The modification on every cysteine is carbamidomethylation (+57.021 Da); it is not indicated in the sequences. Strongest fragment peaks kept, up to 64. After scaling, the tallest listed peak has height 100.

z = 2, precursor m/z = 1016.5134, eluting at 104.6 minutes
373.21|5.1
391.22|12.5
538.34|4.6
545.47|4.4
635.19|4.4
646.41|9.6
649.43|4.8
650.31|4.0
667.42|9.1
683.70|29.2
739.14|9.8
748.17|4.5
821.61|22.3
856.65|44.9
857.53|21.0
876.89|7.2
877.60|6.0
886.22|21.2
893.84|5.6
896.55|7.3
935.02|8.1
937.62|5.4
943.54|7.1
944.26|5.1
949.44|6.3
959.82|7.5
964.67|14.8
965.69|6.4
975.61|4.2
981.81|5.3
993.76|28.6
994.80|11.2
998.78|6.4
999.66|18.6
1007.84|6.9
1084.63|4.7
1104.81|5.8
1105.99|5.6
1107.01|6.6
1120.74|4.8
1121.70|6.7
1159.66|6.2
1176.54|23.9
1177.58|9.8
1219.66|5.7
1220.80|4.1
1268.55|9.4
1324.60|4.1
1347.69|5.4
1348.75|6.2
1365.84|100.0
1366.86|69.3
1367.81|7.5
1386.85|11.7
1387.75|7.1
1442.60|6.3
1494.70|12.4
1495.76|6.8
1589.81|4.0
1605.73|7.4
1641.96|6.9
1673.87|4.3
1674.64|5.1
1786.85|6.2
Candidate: NFEFEPFQHPITGELVK 0.99
PTMs: none | Chemical formula: C96H138N22O27 | Bond coverage: 13 of 16 | Measured neutral mass: 2031.012 Da
Peak labels: {"b3-H2O": 373.21, "b3": 391.22, "b4": 538.34, "y5": 545.47, "y11++": 635.19, "y6": 646.41, "b5-H2O": 649.43, "b5": 667.42, "y12++": 683.70, "y13-H2O++": 739.14, "y13++": 748.17, "y14++": 821.61, "y8": 856.65, "y8 13C": 857.53, "y15++": 886.22, "y16++": 959.82, "y9-H2O": 975.61, "y9": 993.76, "y9 13C": 994.80, "y10-NH3": 1104.81, "y10": 1121.70, "b9-NH3": 1159.66, "b9": 1176.54, "b9 13C": 1177.58, "y11": 1268.55, "y12-H2O": 1347.69, "y12-NH3": 1348.75, "y12": 1365.84, "y12 13C": 1366.86, "b11": 1386.85, "b11 13C": 1387.75, "y13": 1494.70, "y13 13C": 1495.76, "y14": 1641.96, "b14": 1673.87, "b15": 1786.85}

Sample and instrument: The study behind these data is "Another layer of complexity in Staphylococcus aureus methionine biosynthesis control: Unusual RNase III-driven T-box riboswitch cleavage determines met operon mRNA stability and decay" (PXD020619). Sample species: Staphylococcus aureus subsp. aureus str. Newman. Recorded for this sample: strain: Newman; material: cells; medium: chemically defined medium without methionine; treatment: methionine addition after methionine deprivation; dose: 10 mM methionine; time: 240 min after methionine addition; method: Orbitrap Elite, label-free. Digested with trypsin. The fragments were produced by CID. Expect fragment mass errors of up to 0.5 m/z.